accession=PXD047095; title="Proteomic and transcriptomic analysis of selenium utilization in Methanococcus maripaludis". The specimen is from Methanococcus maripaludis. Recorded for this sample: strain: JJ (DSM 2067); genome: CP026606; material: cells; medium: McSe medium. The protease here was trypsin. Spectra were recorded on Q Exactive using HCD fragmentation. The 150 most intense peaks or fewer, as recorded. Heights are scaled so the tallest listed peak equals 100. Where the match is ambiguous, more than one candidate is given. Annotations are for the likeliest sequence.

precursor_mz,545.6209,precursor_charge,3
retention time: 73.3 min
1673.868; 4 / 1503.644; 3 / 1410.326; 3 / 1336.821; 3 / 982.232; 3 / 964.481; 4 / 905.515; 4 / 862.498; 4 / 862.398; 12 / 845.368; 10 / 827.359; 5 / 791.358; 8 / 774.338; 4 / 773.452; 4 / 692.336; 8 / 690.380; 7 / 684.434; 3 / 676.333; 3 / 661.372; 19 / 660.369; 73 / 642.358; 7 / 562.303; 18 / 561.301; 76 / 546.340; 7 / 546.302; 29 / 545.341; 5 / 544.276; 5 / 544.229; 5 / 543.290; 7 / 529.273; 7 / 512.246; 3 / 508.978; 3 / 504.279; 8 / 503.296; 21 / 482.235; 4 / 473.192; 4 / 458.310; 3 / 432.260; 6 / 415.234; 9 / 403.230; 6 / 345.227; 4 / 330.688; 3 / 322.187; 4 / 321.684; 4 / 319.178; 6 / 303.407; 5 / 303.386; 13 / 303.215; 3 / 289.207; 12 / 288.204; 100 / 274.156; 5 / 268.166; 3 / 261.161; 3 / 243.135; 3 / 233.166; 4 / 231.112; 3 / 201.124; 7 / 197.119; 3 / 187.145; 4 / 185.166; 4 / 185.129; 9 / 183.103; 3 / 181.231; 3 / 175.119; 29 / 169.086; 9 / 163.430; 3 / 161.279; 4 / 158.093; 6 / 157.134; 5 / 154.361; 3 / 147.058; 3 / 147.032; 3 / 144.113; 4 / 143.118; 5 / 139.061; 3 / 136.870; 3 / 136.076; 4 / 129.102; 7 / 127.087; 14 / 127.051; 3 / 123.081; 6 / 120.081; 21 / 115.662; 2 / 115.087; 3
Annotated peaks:
* 175.119 = y1
* 288.204 = y2
* 403.230 = y3
* 504.279 = y4
* 660.369 = y6
* 330.688 = y6^2
* 773.452 = y7
* 319.178 = b2
* 432.260 = b3
* 561.301 = b4
* 676.333 = b5
* 791.358 = b6
* 862.398 = b7
* 158.093 = y1-17
* 642.358 = y6-18
* 321.684 = y6-18^2
* 415.234 = b3-17
* 543.290 = b4-18
* 774.338 = b6-17
* 845.368 = b7-17
* 144.113 = a1
* 157.134 = internal AI-28
* 185.129 = internal AI
* 233.166 = internal FL-28
* 243.135 = internal LE
* 261.161 = internal FL
* 473.192 = internal LEDD
* 120.081 = immonium F
* 289.207 = y2+i
* 562.303 = b4+i
* 661.372 = y6+i
Candidates, best first:
* K[Carbamyl]FLEDDAIVGTDIR 85%
* [Carbamyl]-KFLEDDAIVGTDIR 5%
PTMs: carbamylation on K1 | Elemental formula: C71H115N19O25 | Calculated mass: 1633.8312 Da | Precursor mass error: +5.9 ppm | Cleavages seen: 11 of 13 | Neutral mass: 1633.841 Da | Order not shown by the fragments: K1-F2, V9-G10